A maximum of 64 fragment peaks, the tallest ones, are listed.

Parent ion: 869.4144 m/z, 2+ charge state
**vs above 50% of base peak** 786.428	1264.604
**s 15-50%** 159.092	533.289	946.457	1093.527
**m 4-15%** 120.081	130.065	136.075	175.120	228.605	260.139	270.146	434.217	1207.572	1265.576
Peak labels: 175.120 y1 +R, 434.217 y4 +GMA, 533.289 y5 +V, 786.428 y8 +PGV, 946.457 y9 +C[+57.0215], 1093.527 y10 +F, 1207.572 y11 +N, 1264.604 y12 +G, 270.146 b3-H2O, 120.081 immonium F, 159.092 immonium W
Proposed peptides:
1. VSTWGNFC[+57.0215]PGVVGMAR | 99%
Monoisotopic mass: 1736.8127 Da
Precursor error: +0.9 ppm
Explained intensity: 86%
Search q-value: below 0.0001
Source protein: Peptidyl-prolyl cis-trans isomerase (CCNA_01653, A0A0H3C9Y1)
Residues: 154-169

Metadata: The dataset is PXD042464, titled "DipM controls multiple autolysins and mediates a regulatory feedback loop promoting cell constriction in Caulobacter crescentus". Source organism: Caulobacter vibrioides. The proteins underwent trypsin digestion. The spectra come from Q Exactive Plus, and fragmentation was by HCD.